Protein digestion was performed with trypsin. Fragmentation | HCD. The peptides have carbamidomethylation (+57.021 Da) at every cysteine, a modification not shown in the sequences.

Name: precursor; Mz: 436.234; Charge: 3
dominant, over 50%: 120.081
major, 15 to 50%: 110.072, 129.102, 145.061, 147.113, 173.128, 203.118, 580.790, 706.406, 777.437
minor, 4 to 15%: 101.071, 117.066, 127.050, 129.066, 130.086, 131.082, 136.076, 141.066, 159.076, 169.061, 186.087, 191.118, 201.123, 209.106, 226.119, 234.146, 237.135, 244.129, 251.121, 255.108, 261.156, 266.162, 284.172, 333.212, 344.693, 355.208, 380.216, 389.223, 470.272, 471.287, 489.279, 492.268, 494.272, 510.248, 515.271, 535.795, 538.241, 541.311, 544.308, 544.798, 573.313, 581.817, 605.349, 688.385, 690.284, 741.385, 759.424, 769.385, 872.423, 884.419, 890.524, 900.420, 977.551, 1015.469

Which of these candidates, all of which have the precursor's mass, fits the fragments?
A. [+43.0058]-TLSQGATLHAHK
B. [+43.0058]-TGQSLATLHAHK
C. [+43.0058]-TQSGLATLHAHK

Final answer: B, [+43.0058]-TGQSLATLHAHK. Matched b and y ion counts: 11 for A, 14 for B and 12 for C.

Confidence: very high, 99%
Identified fragments: 101.071 -> Imm-Q; 110.072 -> Imm-H; 117.066 -> a1; 129.102 -> y1-H2O; 130.086 -> y1-NH3; 145.061 -> b1; 147.113 -> y1; 266.162 -> y2-H2O; 284.172 -> y2; 355.208 -> y3; 380.216 -> y7-H2O++; 389.223 -> y7++; 489.279 -> y9++; 492.268 -> y4; 544.308 -> y10-H2O++; 544.798 -> y10-NH3++; 580.790 -> b11++; 581.817 -> y11++; 605.349 -> y5; 688.385 -> y6-H2O; 706.406 -> y6; 759.424 -> y7-H2O; 777.437 -> y7; 890.524 -> y8; 977.551 -> y9